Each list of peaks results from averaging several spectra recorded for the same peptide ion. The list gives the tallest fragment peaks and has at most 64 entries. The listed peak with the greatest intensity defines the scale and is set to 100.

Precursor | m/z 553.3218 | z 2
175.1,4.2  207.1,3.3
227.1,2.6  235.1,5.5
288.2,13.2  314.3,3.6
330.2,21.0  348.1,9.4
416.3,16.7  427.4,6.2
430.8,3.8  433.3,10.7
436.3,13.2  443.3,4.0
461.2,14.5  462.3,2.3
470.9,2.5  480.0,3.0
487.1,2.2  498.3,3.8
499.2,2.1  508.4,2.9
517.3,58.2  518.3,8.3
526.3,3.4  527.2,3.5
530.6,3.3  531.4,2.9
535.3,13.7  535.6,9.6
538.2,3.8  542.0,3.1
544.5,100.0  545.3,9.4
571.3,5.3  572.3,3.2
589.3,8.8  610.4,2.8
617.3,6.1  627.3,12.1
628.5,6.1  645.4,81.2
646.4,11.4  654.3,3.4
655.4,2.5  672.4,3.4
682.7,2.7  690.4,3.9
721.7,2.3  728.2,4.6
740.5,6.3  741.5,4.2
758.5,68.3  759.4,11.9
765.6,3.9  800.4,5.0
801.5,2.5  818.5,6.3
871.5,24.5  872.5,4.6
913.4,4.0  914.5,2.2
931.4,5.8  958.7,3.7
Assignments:
175.1	y1
207.1	a2
235.1	b2
288.2	y2
330.2	b3-H2O
348.1	b3
416.3	y3
433.3	a4
436.3	y7++
443.3	b4-H2O
461.2	b4
462.3	b4 isotope
517.3	y4
518.3	y4 isotope
544.5	p-H2O++
571.3	b5-H2O
589.3	b5
627.3	y5-H2O
645.4	y5
646.4	y5 isotope
672.4	b6-H2O
690.4	b6
740.5	y6-H2O
758.5	y6
759.4	y6 isotope
800.4	b7-H2O
818.5	b7
871.5	y7
872.5	y7 isotope
958.7	y8
Sequences that fit:
* FSILQTQLR (99%)
Modified residues: none | Theoretical neutral mass: 1104.6291 Da | Intensity explained: 79% | Taxon: Schizosaccharomyces pombe | Order not fixed by the main ion series: none

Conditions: The sample comes from Schizosaccharomyces pombe. Fragment ions were generated by CID. Low-resolution MS/MS; allow 0.5 m/z on fragment masses.